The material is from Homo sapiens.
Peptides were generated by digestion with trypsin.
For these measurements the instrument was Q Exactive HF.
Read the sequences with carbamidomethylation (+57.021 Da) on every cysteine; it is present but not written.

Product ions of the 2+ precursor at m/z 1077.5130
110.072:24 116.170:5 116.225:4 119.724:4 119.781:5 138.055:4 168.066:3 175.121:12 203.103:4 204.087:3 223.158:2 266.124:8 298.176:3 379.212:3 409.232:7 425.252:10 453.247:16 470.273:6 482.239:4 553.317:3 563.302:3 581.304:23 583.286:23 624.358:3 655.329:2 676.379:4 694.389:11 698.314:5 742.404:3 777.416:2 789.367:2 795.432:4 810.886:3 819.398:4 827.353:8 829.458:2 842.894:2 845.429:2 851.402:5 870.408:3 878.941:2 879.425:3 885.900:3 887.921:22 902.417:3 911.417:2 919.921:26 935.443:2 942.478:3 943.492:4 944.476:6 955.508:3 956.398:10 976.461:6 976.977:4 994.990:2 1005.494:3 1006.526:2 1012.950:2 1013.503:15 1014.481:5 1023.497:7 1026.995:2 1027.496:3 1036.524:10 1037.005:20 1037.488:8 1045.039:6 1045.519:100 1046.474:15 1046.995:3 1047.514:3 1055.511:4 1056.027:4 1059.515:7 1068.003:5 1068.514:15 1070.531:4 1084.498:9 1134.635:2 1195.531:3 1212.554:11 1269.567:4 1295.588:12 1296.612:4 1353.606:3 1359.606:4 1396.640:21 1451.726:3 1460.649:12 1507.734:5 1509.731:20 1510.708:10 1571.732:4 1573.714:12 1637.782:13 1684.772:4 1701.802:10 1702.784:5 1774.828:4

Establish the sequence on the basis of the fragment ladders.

Precursor neutral mass is 2153.011 Da (m/z 1077.5130, charge state 2+).

Take water plus a proton (19.018) as the start and read the y series from the C-terminus:
y1 175.121: +156.103 = R
y 482.239: +307.118 = a gap (could be C(+57.02) + F, in either order)
y 583.286: +101.047 = T
y 698.314: +115.028 = D
y 827.353: +129.039 = E
y 956.398: +129.045 = E
y 1084.498: +128.100 = K
y 1212.554: +128.056 = Q
y 1359.606: +147.052 = M(+15.99)
y 1460.649: +101.043 = T
y 1573.714: +113.065 = L/I
From the end of the y ladder to the whole peptide (MH+): 580.30 = a gap that this step does not resolve

b-ion series, N-terminus onward, starting at 1.007 (a proton):
b2 203.103: +202.096 = a gap (could be A + M, or T + T, in either order)
b4 453.247: +250.144 = a gap (could be H + L/I, in either order)
b5 581.304: +128.057 = Q
b6 694.389: +113.085 = L/I
b7 795.432: +101.043 = T
b8 942.478: +147.046 = M(+15.99)
b9 1070.531: +128.053 = Q
b 1571.732: +501.201 = a gap that this step does not resolve

What the steps support is <202.096><250.144>QLTM(+15.99)QKEEDT<307.118>R; they leave the rest open. L = Leu or Ile.

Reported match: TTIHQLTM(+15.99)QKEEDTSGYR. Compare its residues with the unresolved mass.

The gap of 202.096 is TT, calculated 202.095.
The gap of 250.144 is IH, calculated 250.143.
The gap of 307.118 is SGY, calculated 307.117.
Calculated mass 2153.006 Da; observed 2153.011 Da.

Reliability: firm
Fragment annotation: 175.121: y1 +R, 482.239: y4 +SGY, 583.286: y5 +T, 698.314: y6 +D, 827.353: y7 +E, 956.398: y8 +E, 1084.498: y9 +K, 1212.554: y10 +Q, 1359.606: y11 +M(+15.99), 1460.649: y12 +T, 1573.714: y13 +L, 1701.802: y14 +Q, 851.402: y14(2+), 919.921: y15(2+) +H, 976.461: y16(2+) +I, 1026.995: y17(2+) +T, 203.103: b2 +TT, 453.247: b4 +IH, 581.304: b5 +Q, 694.389: b6 +L, 795.432: b7 +T, 942.478: b8 +M(+15.99), 1070.531: b9 +Q, 1571.732: b13, 1195.531: y10-17, 1295.588: y11-64, 1396.640: y12-64, 1509.731: y13-64, 1637.782: y14-64, 1684.772: y14-17, 819.398: y14-64(2+), 842.894: y14-17(2+), 887.921: y15-64(2+), 911.417: y15-17(2+), 994.990: y17-64(2+), 298.176: b3-18, 563.302: b5-18, 676.379: b6-18, 777.416: b7-18, 1134.635: b10-64, 655.329: b11-18(2+), 1507.734: b13-64, 425.252: a4, 1045.519: parent-64(2+), 1068.514: parent-18(2+), 379.212: int IHQ, 110.072: immonium H, 1027.496: y17(2+) isotope